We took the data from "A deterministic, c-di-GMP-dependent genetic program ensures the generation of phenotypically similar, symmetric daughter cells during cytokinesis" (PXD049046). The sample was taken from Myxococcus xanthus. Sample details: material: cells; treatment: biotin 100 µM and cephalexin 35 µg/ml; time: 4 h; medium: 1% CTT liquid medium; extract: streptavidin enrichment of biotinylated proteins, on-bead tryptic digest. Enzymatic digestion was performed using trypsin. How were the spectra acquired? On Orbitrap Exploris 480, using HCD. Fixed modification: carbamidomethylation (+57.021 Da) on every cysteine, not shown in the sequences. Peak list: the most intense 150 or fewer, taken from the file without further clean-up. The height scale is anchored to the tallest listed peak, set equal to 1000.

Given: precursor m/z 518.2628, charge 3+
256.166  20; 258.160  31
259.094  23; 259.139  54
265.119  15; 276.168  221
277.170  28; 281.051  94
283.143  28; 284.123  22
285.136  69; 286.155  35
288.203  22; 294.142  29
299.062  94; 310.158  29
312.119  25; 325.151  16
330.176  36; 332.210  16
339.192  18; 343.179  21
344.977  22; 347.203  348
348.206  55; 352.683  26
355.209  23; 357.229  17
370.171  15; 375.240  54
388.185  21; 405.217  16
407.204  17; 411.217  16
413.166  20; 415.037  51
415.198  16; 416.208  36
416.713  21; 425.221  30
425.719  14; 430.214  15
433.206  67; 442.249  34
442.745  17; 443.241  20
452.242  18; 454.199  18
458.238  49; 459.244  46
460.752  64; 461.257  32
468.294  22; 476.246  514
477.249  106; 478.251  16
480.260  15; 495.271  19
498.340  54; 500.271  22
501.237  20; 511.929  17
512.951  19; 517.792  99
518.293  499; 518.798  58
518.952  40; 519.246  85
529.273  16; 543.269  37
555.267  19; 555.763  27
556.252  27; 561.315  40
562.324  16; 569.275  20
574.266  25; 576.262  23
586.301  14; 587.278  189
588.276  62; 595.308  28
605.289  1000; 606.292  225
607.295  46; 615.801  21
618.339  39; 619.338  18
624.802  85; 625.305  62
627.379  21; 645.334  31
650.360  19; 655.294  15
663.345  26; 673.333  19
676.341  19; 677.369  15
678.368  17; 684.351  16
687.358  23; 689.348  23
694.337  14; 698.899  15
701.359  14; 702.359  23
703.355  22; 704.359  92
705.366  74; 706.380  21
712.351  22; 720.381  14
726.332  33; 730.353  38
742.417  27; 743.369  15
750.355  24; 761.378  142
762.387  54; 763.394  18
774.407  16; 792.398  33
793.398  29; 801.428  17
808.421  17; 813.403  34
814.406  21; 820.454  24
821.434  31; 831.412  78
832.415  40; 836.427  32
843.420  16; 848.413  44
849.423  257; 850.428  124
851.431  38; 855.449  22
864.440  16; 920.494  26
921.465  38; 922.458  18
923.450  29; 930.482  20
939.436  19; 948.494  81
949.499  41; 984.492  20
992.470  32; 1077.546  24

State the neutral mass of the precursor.
A neutral mass of 1551.767 Da follows from (m/z − 1.00728) × 3.

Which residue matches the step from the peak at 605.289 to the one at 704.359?
The two peaks differ by 99.070; this matches valine (V), residue mass 99.068.

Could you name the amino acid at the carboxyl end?
The residue is arginine (R).

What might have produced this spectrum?
FKVWGSSGVEEATR 99%

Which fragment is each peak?
b2-H2O 258.160, int(EE) 259.094, b2-NH3 259.139, b2 276.168, b2 isotope 277.170, int(VW) 286.155, y5-H2O 2+ 294.142, y3-NH3 330.176, int(VWG) 343.179, y3 347.203, y3 isotope 348.206, y6 2+ 352.683, b3-H2O 357.229, b3 375.240, b8-H2O 2+ 416.208, b8-H2O 2+ isotope 416.713, b8 2+ 425.221, b8 2+ isotope 425.719, y4-H2O 458.238, y4 476.246, y4 isotope 477.249, y4 2nd isotope 478.251, b4 561.315, b4 isotope 562.324, y5-H2O 587.278, y5-H2O isotope 588.276, y5 605.289, y5 isotope 606.292, y5 2nd isotope 607.295, b5 618.339, b5 isotope 619.338, b6-H2O 687.358, y6 704.359, y6 isotope 705.366, y7-H2O 743.369, y7 761.378, y7 isotope 762.387, y7 2nd isotope 763.394, b7 792.398, b7 isotope 793.398, a8 821.434, b8-H2O 831.412, b8-H2O isotope 832.415, y8 848.413, b8 849.423, b8 isotope 850.428, b8 2nd isotope 851.431, a9 920.494, b9-H2O 930.482, b9 948.494, b9 isotope 949.499, y10 992.470, b10 1077.546

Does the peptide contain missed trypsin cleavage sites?
1 (after K2).

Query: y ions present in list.
y3, y4, y5, y6, y7, y8 and y10.

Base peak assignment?
Assignment for m/z 605.289: y5, i.e. the last 5 residues (EEATR), charge 1+.